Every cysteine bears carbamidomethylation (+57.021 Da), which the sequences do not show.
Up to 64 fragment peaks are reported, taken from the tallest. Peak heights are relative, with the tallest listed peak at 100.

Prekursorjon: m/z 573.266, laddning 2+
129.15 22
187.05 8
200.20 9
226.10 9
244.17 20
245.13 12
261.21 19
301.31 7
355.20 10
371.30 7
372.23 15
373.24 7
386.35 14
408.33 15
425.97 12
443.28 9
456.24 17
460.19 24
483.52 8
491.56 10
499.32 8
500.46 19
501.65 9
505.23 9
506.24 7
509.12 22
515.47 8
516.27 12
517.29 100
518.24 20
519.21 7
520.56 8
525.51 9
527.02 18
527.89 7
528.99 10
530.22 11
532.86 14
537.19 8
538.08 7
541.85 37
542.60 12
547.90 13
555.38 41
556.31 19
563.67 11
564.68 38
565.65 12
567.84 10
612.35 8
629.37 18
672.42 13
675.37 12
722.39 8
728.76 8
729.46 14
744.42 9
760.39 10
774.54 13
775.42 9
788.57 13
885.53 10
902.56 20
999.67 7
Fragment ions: 774.54 -> y7+, 129.15 -> y1-H2O+, 355.20 -> b2-NH3+, 372.23 -> b2+ or y3+, 500.46 -> b8++ or y8-H2O++, 564.68 -> precursor-H2O++
Peptide: KY[Phospho]EDTGPKK, 40%; KKY[Phospho]EDTGPK, 20%; something unlisted, 40%
The fragments do not clearly separate these candidates.
Precursor neutral mass: 1144.517 Da

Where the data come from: Sample from Mus musculus. The sample: material: liver; time: postnatal day 5; extract: anti-Gla immunoprecipitation, on-bead trypsin digest. Measured on Orbitrap Fusion. Low-resolution MS/MS; allow 0.5 m/z on fragment masses.